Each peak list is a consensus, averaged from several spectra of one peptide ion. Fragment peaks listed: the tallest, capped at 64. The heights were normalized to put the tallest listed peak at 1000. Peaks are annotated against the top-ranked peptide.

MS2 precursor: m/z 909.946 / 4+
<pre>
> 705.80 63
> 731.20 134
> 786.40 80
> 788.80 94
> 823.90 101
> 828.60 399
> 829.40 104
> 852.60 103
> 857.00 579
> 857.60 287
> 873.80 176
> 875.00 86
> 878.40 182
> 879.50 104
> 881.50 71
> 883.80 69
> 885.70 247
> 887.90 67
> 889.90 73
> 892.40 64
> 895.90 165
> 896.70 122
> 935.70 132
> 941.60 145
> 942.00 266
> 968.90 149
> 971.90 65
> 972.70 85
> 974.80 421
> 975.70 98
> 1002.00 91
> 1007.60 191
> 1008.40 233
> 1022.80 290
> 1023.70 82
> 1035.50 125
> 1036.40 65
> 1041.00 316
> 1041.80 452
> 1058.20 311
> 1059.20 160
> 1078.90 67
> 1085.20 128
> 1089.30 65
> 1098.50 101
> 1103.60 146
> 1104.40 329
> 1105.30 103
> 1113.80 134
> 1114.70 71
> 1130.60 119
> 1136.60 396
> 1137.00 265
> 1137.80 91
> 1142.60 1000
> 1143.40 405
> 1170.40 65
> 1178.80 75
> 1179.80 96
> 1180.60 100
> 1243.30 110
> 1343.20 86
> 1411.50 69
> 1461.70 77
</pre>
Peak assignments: y31+++ (1142.60), y15++ (857.00), y26+++ (974.80), y19++ (1058.20), y18++ or b19-H2O++ (1022.80), y27+++ or b27+++ (1007.60), y8 (878.40), y25+++ (941.60), y29+++ (1085.20), y22++ (1243.30), y8 iso1 (879.50), y24++ (1343.20), y26++ (1461.70), y21++ (1178.80), y25++ (1411.50), b20++ (1089.30), y17++ (971.90), y19+++ (705.80)
Likeliest peptide: VLDGMTVVHSIELQATDDHDRPLTDC(+57.02)TIVNSGK (confidence 99%)
Mods: carbamidomethylation on C26; Chemical formula: C152H250N44O55S2; Calculated monoisotopic mass: 3635.7560 Da; Residues whose order the peaks leave open: V1-L2, D3-G4, M5-V7, S10-I11, L13-Q14, A15-T16, H19-D20, R21-D25, C26-K33

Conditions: Organism: Rattus norvegicus. The spectra were recorded with CID fragmentation. Fragments were measured at unit resolution, so match them within 0.5 m/z.